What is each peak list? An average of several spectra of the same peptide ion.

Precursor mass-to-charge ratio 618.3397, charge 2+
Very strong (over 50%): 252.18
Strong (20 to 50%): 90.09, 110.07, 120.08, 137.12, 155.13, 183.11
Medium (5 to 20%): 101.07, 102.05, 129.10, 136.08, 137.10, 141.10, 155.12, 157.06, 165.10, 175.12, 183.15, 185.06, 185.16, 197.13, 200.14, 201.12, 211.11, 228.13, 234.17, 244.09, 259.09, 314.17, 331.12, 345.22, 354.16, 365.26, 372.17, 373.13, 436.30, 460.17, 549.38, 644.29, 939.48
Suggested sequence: INSNEELALPK(+8) [firm]
Modifications: a heavy SILAC label on K11
Chemical formula: C47[13C]6H90N12[15N]2O19
Calculated mass: 1234.6649 Da
Protein: S-ribosylhomocysteine lyase (luxS, P45578)
Order taken from the database: I1-N2, S3-E6
Fragment assignments: 155.13 y1 +K(+8); 252.18 y2 +P; 365.26 y3 +L; 436.30 y4 +A; 549.38 y5 +L; 228.13 b2 +IN; 137.12 y1-H2O; 234.17 y2-H2O; 211.11 b2-NH3; 200.14 a2; 314.17 int. ELA; 331.12 int. SNE; 354.16 int. EEL-H2O; 372.17 int. EEL; 373.13 int. NEE; 460.17 int. SNEE; 102.05 imm E

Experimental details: The specimen is from Escherichia coli. Tandem mass spectra were obtained by HCD.